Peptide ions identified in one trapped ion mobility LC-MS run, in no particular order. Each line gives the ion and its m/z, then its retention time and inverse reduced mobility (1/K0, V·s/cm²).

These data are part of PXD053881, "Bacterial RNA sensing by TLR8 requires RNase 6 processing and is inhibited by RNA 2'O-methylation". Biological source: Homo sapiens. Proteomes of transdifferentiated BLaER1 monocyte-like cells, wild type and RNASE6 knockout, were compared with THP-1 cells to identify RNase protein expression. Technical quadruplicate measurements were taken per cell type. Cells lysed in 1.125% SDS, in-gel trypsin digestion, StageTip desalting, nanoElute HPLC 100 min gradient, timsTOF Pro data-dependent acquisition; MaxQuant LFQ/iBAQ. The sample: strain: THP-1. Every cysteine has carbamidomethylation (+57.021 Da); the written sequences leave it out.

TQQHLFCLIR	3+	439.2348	46.9	0.746
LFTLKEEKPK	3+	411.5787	16.9	0.753
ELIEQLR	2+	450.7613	34.9	0.817
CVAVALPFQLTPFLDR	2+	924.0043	91.1	1.121
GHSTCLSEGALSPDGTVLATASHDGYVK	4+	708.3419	56.9	0.979
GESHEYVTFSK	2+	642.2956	17.5	0.926
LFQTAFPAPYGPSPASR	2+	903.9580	69.2	1.094
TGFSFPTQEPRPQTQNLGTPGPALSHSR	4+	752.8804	56.9	0.985
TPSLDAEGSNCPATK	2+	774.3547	18.8	0.996
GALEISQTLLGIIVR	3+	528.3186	93.0	0.807
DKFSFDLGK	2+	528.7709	44.1	0.848
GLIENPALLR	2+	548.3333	56.8	0.898
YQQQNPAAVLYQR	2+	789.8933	45.2	1.047
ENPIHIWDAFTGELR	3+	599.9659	84.6	0.824
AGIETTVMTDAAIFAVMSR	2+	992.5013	90.8	1.151
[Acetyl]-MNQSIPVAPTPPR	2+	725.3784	62.8	0.989
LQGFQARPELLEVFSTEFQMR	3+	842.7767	88.5	0.962
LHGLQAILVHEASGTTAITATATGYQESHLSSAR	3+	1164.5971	69.5	1.380
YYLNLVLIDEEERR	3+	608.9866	72.4	0.890
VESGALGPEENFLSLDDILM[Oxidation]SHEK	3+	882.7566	85.7	1.080
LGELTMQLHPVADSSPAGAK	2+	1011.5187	53.5	1.205
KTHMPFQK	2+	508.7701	7.4	0.849
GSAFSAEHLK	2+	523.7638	13.0	0.874
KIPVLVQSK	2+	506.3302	20.3	0.844
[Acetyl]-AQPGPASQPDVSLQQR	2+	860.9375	44.0	1.059
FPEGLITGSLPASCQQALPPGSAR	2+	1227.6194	74.2	1.277
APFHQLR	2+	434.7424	9.1	0.777
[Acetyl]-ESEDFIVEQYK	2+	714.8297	59.4	0.973
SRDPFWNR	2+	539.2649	22.3	0.857
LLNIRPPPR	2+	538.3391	28.4	0.879
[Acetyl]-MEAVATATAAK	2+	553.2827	52.9	0.897
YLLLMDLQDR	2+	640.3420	77.2	0.961
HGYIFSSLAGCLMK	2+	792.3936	72.7	1.086
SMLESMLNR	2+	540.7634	56.6	0.855
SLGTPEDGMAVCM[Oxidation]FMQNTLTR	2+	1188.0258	81.4	1.239
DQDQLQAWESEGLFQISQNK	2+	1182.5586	84.9	1.231
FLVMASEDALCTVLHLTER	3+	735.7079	89.5	0.964
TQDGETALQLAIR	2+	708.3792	55.5	0.990
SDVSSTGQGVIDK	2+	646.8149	17.2	0.932
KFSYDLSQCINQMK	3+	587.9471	58.6	0.809
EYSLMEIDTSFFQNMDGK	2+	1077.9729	89.0	1.188
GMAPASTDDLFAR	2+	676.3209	52.4	0.958
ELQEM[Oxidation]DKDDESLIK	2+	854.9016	25.8	1.065
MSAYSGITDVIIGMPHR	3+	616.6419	74.7	0.891